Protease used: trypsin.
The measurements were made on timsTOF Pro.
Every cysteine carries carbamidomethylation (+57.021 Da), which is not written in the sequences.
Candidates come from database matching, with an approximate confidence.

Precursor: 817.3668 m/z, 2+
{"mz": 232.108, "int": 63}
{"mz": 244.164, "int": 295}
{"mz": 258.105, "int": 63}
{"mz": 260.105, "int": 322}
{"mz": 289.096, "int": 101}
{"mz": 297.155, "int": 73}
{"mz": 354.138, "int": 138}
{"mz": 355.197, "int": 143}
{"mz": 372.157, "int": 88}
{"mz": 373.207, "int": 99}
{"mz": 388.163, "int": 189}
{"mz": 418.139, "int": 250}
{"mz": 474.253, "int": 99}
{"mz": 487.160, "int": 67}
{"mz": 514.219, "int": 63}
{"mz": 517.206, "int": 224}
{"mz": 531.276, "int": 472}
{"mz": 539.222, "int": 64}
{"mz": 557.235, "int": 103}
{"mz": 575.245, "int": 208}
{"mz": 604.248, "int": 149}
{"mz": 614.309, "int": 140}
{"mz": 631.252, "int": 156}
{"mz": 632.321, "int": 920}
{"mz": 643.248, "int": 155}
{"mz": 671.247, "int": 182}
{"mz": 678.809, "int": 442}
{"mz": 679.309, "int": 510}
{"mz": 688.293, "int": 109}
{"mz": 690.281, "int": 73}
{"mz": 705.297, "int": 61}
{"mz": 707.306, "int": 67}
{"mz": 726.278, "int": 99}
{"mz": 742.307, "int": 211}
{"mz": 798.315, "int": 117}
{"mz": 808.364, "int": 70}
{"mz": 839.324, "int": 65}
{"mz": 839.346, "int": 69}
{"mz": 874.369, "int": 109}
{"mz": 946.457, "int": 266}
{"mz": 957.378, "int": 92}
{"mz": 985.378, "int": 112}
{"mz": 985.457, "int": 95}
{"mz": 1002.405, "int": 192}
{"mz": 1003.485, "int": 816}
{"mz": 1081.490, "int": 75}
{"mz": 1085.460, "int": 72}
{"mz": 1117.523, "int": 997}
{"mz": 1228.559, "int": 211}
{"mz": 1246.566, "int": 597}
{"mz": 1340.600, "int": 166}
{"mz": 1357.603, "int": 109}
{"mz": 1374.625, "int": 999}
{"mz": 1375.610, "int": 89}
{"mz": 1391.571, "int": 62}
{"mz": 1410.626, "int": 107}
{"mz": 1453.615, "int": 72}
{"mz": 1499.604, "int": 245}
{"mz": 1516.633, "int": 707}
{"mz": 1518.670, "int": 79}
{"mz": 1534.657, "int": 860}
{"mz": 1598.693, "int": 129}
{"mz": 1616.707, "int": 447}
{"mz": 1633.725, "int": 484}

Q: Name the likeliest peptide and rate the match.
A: VCQENGQWTGTEPK (very high, 99%)

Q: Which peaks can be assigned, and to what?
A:
232.108: a2
244.164: y2
258.105: internal QE
260.105: b2
289.096: internal CQ
355.197: y3-H2O
373.207: y3
388.163: b3
418.139: internal CQE
474.253: y4
517.206: b4
531.276: y5
614.309: y6-H2O
631.252: b5
632.321: y6
671.247: b6-NH3
678.809: y12-H2O²⁺
679.309: y12-NH3²⁺
798.315: b7-H2O
808.364: precursor-H2O²⁺
946.457: y8
985.378: b8-NH3
985.457: y9-H2O
1002.405: b8
1003.485: y9
1117.523: y10
1228.559: y11-H2O
1246.566: y11
1357.603: y12-NH3
1374.625: y12
1516.633: y13-H2O
1534.657: y13
1633.725: precursor